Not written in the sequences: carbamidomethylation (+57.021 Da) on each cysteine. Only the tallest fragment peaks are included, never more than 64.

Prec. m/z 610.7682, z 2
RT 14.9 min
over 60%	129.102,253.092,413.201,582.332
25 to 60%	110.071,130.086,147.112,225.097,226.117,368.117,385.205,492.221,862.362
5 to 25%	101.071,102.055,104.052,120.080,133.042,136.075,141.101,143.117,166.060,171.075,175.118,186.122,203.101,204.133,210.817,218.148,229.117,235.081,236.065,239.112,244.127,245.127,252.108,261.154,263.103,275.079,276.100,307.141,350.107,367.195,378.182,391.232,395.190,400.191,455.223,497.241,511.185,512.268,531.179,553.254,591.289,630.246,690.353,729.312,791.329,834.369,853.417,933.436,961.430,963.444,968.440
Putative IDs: {"DHDYVVNCAK": "99%"}
PTMs: only the fixed ones | Elemental formula: C51H77N15O18S | Calculated mass: 1219.5292 Da | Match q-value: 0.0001 | Protein: Protein HTATIP2 (LOC116294706, A0A6P8HP99) | Order taken from the database: none
Peak identities:
b2	253.092
y1-H2O	129.102
immonium H	110.071
y1	147.112
b3	368.117
a2	225.097
y4	492.221
y1-NH3	130.086
y5	591.289
y8	968.440
immonium C(cam)	133.042
b4	531.179
y7	853.417
b5	630.246
immonium Y	136.075
y3	378.182
y9^2	553.254
y2	218.148
b3-H2O	350.107
y6	690.353
b6	729.312
b2-H2O	235.081

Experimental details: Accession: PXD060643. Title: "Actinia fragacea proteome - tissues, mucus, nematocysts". Source species: Actinia fragacea. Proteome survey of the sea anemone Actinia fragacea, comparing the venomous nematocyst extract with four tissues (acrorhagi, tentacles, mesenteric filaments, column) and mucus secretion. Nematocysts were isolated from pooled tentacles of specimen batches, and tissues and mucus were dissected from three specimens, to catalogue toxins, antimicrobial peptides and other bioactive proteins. Experimental condition: extract: SDT buffer protein extract, trypsin digest. The peptides come from proteins digested with trypsin. Instrument used: Q Exactive HF. Fragmentation used: HCD.